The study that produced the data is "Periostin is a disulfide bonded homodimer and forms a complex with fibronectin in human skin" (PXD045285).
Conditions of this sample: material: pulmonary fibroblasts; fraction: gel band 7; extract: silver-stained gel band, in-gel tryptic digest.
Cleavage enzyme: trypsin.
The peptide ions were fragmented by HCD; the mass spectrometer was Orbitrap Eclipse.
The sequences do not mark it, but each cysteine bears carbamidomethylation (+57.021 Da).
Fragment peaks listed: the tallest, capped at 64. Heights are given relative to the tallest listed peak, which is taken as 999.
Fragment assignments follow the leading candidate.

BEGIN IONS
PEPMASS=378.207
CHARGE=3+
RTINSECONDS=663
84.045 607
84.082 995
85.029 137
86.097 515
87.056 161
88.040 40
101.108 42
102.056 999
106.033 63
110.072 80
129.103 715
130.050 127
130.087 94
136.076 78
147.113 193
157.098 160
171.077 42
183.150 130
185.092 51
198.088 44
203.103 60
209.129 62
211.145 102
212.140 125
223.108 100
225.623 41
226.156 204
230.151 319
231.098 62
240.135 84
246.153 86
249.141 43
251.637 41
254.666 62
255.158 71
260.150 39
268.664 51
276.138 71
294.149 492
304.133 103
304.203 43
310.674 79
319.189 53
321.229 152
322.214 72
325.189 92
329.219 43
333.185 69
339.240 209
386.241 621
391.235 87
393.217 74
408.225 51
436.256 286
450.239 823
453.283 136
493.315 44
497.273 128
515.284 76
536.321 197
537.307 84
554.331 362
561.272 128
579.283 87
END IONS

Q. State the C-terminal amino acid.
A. Lysine [K].

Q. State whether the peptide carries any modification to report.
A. Yes: oxidation on M9.

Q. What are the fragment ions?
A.
y1: 147.113
y2: 294.149
y3: 393.217
y4: 450.239
y4(2+): 225.623
y5: 579.283
b2: 226.156
b3: 339.240
b4: 453.283
b5: 554.331
y1-H2O: 129.103
y1-NH3: 130.087
y2-CH4SO: 230.151
y2-H2O: 276.138
y3-CH4SO: 329.219
y4-CH4SO: 386.241
y5-CH4SO: 515.284
y5-H2O: 561.272
b2-NH3: 209.129
b3-H2O: 321.229
b3-NH3: 322.214
b4-NH3: 436.256
b5-H2O: 536.321
b5-NH3: 537.307
b5-H2O(2+): 268.664
b6-H2O(2+): 333.185
a1: 101.108
int GVM(+15.99): 304.133
int PLN: 325.189
immonium E-H2O: 84.045
immonium K-NH3: 84.082
immonium L/I: 86.097
immonium N: 87.056
immonium E: 102.056

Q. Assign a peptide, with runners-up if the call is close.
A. {"KPLNTEGVM(+15.99)K": 0.99}

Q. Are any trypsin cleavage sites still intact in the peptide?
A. No.

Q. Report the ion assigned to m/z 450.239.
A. The ion at m/z 450.239 is y4, corresponding to the last 4 residues (GVMK), charge 1+.

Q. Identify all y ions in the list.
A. y1, y2, y3, y4 and y5.